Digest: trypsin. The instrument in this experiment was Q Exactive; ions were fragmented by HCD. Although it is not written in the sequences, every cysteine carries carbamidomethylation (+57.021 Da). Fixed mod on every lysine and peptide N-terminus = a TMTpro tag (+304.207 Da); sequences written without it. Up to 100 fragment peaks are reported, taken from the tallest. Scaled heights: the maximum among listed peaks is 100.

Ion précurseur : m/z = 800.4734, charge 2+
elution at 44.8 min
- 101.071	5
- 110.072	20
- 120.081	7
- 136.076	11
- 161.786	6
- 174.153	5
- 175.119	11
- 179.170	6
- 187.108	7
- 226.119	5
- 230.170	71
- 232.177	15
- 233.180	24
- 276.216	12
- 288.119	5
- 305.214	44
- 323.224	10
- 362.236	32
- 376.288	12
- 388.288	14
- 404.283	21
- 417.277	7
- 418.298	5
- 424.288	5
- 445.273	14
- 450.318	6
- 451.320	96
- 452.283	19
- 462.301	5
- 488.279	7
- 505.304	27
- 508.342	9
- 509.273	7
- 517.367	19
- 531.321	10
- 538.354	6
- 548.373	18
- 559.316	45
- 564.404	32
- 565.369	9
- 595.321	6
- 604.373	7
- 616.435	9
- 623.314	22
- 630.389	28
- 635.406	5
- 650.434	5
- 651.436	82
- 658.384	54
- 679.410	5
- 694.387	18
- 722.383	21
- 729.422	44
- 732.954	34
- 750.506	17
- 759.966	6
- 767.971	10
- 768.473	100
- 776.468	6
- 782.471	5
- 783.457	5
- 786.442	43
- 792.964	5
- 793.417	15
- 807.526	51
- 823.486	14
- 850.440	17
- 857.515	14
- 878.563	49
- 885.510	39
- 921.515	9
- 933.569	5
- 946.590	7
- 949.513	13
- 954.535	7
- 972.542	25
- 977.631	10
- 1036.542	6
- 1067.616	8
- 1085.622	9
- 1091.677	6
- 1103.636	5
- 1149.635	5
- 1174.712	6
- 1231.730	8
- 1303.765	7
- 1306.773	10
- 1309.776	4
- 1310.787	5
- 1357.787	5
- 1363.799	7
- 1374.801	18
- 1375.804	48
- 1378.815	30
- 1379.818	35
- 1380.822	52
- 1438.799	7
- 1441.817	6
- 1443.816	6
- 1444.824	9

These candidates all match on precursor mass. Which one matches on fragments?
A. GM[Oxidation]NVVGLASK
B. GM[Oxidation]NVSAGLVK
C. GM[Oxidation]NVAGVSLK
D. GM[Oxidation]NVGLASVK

Candidate C. How many b and y ions match? 10 for A, 9 for B, 17 for C and 9 for D.

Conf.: 99%
What each peak is:
305.214,whole tag
362.236,b1
445.273,b2-CH4SO
451.320,y1
509.273,b2
559.316,b3-CH4SO
564.404,y2
595.321,a3
623.314,b3
651.436,y3
658.384,b4-CH4SO
694.387,a4
722.383,b4
729.422,b5-CH4SO
750.506,y4
768.473,precursor-CH4SO++
786.442,b6-CH4SO
793.417,b5
807.526,y5
850.440,b6
878.563,y6
885.510,b7-CH4SO
921.515,a7
949.513,b7
972.542,b8-CH4SO
977.631,y7
1036.542,b8
1085.622,b9-CH4SO
1091.677,y8
1149.635,b9
1174.712,y9-CH4SO